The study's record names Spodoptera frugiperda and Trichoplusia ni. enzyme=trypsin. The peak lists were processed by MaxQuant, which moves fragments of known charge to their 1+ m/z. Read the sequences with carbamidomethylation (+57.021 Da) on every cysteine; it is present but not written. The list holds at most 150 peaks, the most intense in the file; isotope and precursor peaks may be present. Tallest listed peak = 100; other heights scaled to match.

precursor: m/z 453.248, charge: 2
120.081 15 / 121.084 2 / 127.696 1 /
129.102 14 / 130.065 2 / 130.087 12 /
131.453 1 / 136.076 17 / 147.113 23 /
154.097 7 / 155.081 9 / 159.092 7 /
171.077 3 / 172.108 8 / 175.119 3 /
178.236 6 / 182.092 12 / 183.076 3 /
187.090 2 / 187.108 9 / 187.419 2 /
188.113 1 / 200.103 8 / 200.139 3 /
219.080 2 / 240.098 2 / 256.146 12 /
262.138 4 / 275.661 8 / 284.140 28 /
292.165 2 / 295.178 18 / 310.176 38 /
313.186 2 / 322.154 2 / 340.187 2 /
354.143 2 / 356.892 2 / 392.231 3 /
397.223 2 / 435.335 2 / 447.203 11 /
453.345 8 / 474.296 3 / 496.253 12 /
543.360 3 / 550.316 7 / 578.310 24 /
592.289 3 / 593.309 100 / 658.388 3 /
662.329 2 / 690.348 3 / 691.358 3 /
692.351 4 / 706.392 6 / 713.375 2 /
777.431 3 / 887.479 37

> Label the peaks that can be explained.
147.113 -> y1 +K | 310.176 -> y2 +Y | 496.253 -> y3 +W | 593.309 -> y4 +P | 706.392 -> y5 +L | 777.431 -> y6 +A | 200.103 -> b2 +QA | 313.186 -> b3 +L | 129.102 -> y1-H2O | 130.087 -> y1-NH3 | 292.165 -> y2-H2O | 182.092 -> b2-H2O | 183.076 -> b2-NH3 | 295.178 -> b3-H2O | 392.231 -> b4-H2O | 578.310 -> b5-H2O | 172.108 -> a2 | 256.146 -> int. PW-CO | 284.140 -> int. PW | 397.223 -> int. LPW | 447.203 -> int. PWY | 136.076 -> Y immonium | 159.092 -> W immonium

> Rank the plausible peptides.
QALPWYK
P(correct): 0.99
Not ruled out: none